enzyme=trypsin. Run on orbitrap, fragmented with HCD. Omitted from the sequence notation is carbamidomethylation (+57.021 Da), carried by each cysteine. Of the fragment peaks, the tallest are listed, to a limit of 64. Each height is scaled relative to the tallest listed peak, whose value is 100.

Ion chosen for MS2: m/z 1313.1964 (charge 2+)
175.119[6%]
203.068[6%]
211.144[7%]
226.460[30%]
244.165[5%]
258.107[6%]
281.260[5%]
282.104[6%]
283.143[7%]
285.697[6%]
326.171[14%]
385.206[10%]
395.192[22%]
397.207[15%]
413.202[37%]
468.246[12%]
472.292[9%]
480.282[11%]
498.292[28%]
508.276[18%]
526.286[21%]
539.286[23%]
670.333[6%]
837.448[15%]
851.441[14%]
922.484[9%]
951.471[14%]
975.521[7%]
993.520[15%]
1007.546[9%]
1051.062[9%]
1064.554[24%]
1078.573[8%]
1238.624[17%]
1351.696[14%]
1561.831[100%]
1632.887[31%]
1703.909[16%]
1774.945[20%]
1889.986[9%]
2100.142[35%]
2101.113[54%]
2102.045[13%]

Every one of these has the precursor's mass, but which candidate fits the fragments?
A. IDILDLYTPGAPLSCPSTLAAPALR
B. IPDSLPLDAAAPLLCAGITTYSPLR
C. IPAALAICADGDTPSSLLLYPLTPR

IPDSLPLDAAAPLLCAGITTYSPLR, candidate B.

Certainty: confident, 99%
Assigned peaks: {"y(1)": 175.12, "b(2)": 211.14, "internal DAA": 258.11, "b(3)": 326.17, "a(4)": 385.21, "b(4)-H2O": 395.19, "internal PLDA": 397.21, "b(4)": 413.20, "internal PLDAA": 468.25, "y(4)": 472.29, "a(5)": 498.29, "b(5)-H2O": 508.28, "b(5)": 526.29, "y(7)": 837.45, "b(8)": 851.44, "b(9)": 922.48, "b(10)-H2O": 975.52, "b(10)": 993.52, "y(9)": 1007.55, "b(11)": 1064.55, "y(10)": 1078.57, "y(11)": 1238.62, "y(12)": 1351.70, "y(14)": 1561.83, "y(15)": 1632.89, "y(16)": 1703.91, "y(17)": 1774.95, "b(19)": 1889.99, "y(20)": 2100.14}